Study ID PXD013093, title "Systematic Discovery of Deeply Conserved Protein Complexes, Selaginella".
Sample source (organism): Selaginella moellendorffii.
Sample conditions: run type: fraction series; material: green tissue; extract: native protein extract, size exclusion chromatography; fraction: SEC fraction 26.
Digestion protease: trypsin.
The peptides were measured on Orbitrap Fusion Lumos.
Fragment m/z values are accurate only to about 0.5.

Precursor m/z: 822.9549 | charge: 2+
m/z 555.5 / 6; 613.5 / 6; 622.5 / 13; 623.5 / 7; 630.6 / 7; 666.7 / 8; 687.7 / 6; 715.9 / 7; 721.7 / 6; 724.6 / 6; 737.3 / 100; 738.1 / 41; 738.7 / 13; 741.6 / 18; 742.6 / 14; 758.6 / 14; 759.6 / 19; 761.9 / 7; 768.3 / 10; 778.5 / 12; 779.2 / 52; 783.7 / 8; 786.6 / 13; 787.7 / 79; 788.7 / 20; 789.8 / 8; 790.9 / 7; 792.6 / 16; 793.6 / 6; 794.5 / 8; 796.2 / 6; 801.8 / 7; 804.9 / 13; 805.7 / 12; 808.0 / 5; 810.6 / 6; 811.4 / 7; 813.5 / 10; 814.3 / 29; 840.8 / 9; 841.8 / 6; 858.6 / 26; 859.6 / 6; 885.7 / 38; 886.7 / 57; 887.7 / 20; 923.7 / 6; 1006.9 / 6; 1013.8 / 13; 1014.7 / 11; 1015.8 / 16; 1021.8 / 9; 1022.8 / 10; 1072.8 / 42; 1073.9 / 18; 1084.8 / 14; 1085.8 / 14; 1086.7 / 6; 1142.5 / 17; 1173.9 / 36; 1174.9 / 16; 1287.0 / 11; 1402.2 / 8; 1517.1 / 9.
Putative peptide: KDDLTGEVPVAFVVR, 0.99
Chemical formula: C74H121N19O23; Bond coverage: 7 of 14; Order not fixed by the main ion series: P9-R15
Marked peaks: 555.5 -> b_5-H2O, 613.5 -> b_6-NH3, 630.6 -> b_6, 741.6 -> b_7-H2O, 759.6 -> b_7, 787.7 -> y_7, 788.7 -> y_7 iso1, 814.3 -> prec-H2O^2, 858.6 -> b_8, 859.6 -> b_8 iso1, 886.7 -> y_8, 887.7 -> y_8 iso1, 1015.8 -> y_9, 1072.8 -> y_10, 1073.9 -> y_10 iso1, 1173.9 -> y_11, 1174.9 -> y_11 iso1, 1287.0 -> y_12, 1517.1 -> y_14